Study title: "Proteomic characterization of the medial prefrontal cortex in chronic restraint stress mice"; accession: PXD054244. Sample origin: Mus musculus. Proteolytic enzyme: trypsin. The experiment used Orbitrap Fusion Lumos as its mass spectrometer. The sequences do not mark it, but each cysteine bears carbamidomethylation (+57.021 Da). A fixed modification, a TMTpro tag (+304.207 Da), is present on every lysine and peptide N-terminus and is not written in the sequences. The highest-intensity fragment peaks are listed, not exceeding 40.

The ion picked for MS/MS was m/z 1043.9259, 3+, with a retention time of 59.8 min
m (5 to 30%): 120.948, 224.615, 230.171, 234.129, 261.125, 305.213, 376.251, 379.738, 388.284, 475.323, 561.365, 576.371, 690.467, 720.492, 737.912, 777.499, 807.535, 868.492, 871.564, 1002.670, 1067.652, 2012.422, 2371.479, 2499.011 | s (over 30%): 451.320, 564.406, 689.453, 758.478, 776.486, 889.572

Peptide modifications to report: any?
No, nothing to report.

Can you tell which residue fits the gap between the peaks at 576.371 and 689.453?
For a gap of 113.082, the match is leucine or isoleucine (L/I), with residue mass 113.084.

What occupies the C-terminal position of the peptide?
Lysine, written K.

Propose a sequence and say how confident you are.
{"AVTLSILNDNENFVLDPYSGVIK": "90%"}

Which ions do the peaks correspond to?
{"261.125": "internal PY", "305.213": "intact tag", "376.251": "b1", "451.320": "y1", "475.323": "b2", "564.406": "y2", "576.371": "b3", "689.453": "b4", "720.492": "y4", "758.478": "b5-H2O", "776.486": "b5", "807.535": "y5", "871.564": "b6-H2O", "889.572": "b6", "1002.670": "b7", "1067.652": "y7"}

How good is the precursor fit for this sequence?
Theoretical m/z 1043.9158; mass error +9.7 ppm.

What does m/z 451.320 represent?
At m/z 451.320: y1, corresponding to the last residue (K), charge 1+.

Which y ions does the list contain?
y1, y2, y4, y5 and y7.

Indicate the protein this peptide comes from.
Protocadherin 9 (Pcdh9, F8VPK8), residues 606 to 628.